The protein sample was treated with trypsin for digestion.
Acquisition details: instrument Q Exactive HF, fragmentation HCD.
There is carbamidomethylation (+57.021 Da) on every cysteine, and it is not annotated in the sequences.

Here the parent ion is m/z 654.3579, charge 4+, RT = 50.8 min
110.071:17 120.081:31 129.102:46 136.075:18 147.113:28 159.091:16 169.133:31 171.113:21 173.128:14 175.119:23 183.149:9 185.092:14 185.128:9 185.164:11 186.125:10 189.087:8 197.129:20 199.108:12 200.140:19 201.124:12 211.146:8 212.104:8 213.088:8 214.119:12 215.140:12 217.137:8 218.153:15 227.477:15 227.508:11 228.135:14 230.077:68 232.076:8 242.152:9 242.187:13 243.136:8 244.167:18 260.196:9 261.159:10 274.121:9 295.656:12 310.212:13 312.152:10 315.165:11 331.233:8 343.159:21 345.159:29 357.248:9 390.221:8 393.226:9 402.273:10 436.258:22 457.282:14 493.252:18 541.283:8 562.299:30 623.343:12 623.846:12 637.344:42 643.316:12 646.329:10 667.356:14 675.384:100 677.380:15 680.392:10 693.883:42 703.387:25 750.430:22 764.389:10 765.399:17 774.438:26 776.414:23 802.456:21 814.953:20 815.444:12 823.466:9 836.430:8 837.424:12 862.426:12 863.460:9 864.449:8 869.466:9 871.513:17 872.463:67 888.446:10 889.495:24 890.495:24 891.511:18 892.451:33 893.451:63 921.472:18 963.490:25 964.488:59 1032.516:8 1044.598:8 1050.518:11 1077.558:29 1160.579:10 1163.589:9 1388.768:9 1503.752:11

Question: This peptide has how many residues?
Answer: Residues: 23.

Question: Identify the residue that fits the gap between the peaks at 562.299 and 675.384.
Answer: That is a gap of 113.085, so it matches leucine or isoleucine (L/I) (residue mass 113.084).

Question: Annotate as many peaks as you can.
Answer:
  147.11 y1 +K
  218.15 y2 +A
  331.23 y3 +I
  402.27 y4 +A
  562.30 y5 +C
  675.38 y6 +L
  871.51 y8 +PV
  436.26 y8 2+
  242.19 b2 +IK
  1077.56 b9
  637.34 b11 2+ +PV
  693.88 b12 2+ +L
  750.43 b13 2+ +L
  814.95 b14 2+ +E
  872.46 b15 2+ +D
  129.10 y1-H2O
  200.14 y2-H2O
  201.12 y2-NH3
  680.39 b6-H2O
  863.46 b15-H2O 2+
  310.21 int. PVL
  345.16 int. LCA
  541.28 int. PVLCA
  110.07 H immonium
  159.09 W immonium

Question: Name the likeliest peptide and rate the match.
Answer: IKGWVNQNHPVLLEDPVLCAIAK
Certainty: 99%

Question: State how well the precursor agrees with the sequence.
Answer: Computed m/z 654.3598, giving -2.9 ppm error.

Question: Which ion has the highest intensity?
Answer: The annotation at m/z 675.384 is y6, which stands for the last 6 residues (LCAIAK), charge 1+.

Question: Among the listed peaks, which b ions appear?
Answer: b2, b9, b11, b12, b13, b14 and b15.

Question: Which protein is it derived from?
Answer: NADP-dependent oxidoreductase domain-containing protein (LOC132342088, A0AAA9SK09), residues 224 to 246 (not unique: other genes encoding it, 1).